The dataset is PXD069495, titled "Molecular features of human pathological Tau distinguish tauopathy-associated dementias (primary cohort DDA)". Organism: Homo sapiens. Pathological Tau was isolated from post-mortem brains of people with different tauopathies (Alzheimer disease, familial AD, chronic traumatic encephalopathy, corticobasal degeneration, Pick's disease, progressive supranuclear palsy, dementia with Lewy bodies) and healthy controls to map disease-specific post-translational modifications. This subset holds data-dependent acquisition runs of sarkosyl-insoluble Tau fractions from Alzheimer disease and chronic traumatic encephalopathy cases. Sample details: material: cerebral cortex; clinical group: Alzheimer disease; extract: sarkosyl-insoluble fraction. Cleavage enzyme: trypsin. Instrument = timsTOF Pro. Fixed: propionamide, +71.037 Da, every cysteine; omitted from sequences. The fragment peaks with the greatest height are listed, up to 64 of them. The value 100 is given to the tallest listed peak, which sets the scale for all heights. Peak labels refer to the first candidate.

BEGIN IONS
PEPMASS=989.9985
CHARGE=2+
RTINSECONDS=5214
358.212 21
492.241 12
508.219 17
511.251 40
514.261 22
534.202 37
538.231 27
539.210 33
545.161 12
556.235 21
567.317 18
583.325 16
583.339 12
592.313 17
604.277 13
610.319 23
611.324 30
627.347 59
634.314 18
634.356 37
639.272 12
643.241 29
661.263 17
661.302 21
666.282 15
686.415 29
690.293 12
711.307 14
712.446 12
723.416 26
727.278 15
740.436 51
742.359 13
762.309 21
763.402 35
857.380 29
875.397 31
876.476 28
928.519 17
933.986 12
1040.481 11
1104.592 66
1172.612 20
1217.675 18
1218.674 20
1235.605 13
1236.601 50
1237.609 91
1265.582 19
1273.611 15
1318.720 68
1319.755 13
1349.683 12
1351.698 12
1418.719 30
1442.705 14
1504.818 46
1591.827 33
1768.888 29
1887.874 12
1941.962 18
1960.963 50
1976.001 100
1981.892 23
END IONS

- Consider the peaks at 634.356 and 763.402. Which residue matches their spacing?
  Delta = 129.046; match: glutamate (E) (residue mass 129.043).

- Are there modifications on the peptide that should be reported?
  No.

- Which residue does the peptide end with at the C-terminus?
  K, that is, lysine.

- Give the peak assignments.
  358.212  y3 +NPK
634.356  y5 +LY
763.402  y6 +E
876.476  y7 +L
1104.592  y9 +LD
1217.675  y10 +L
1318.720  y11 +T
1591.827  y13 +CV
661.263  b6
762.309  b7 +T
875.397  b8 +L
545.161  b5-NH3
643.241  b6-H2O
857.380  b8-H2O
1218.674  y10+i

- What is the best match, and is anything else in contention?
  NGDTCVTLLDLELYNPK
Est. probability: 99%
Alternative assignments: n/a

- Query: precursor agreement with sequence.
  The calculated m/z comes out at 989.9931, for an error of +5.4 ppm.

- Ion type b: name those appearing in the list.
  b6, b7 and b8.